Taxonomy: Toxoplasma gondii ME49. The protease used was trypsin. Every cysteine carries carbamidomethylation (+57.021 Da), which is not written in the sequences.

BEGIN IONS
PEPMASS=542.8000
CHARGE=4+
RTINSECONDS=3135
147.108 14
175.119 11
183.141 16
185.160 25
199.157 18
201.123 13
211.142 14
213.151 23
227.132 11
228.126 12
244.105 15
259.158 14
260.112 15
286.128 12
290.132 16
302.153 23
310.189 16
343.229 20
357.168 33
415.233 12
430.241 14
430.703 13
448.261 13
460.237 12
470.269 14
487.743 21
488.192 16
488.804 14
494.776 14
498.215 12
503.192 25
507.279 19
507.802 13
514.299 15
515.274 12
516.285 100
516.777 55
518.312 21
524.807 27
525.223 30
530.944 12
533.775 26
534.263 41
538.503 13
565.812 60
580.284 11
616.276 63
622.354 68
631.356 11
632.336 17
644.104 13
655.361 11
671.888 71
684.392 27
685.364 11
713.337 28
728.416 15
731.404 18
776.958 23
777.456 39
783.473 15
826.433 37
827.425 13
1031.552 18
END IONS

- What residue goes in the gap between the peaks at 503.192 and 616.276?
  The gap is 113.084, which matches leucine or isoleucine (L/I), residue mass 113.084.

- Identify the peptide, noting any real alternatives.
  VCENIPIVLVGN[Deamidated]KVDVKDR, very likely

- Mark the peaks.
  175.119 y1+
211.142 internal-IP
259.158 y4++
448.261 y12+++
503.192 b4+
518.312 y14+++
565.812 y10++
616.276 b5+
622.354 y11++
632.336 y5+
671.888 y12++
731.404 y6+
776.958 y14++
777.456 y14++ M+1
826.433 b15++
1031.552 y9+

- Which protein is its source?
  GTP-binding nuclear protein (TGME49_248340, A0A125YV46), residues 125 to 143.

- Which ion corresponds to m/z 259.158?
  The ion y4++ gives the peak at m/z 259.158; it corresponds to the last 4 residues (VKDR), charge 2+.

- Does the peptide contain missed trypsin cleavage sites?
  2 missed, following K13 and K17.